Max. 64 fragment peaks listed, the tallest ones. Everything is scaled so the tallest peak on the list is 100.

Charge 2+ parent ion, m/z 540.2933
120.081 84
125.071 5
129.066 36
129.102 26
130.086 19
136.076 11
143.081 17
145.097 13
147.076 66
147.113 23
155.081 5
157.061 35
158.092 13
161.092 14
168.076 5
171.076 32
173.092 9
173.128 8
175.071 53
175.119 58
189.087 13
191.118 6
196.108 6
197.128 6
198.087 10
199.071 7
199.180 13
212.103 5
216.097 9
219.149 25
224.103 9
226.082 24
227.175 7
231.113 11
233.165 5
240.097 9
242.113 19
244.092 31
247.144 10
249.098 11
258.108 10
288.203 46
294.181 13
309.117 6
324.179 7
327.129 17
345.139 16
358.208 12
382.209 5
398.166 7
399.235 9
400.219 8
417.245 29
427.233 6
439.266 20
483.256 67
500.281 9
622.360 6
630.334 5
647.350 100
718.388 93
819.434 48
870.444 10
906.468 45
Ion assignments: imm(F) 120.081; y1-H2O 129.102; y1-NH3 130.086; y1 147.113; a2 173.128; y5 622.360
Sequence: LSQETFNIK 85%; or something unlisted 15%
Modified residues: none; Elemental formula: C48H78N12O16; Cleavages seen: 2 of 8; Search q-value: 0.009; Protein's organism: Mus musculus; Measured neutral mass: 1078.572 Da; Order not shown by the fragments: L1-E4, T5-I8

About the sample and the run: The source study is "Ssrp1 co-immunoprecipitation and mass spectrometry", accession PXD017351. The biological source of the sample is Mus musculus. The study asks how the histone H2A/H2B chaperone FACT silences endogenous retroviruses in mouse embryonic stem cells. To find Ssrp1 interaction partners, HA-tagged Ssrp1 was immunoprecipitated from mouse embryonic stem cells and compared with cells expressing the HA tag alone. Sample conditions: strain: E14 embryonic stem cells; material: cells; treatment: bait: 3HA-Ssrp1; extract: anti-HA immunoprecipitation. The digestion used trypsin. For these measurements the instrument was Q Exactive and fragmentation was done by HCD.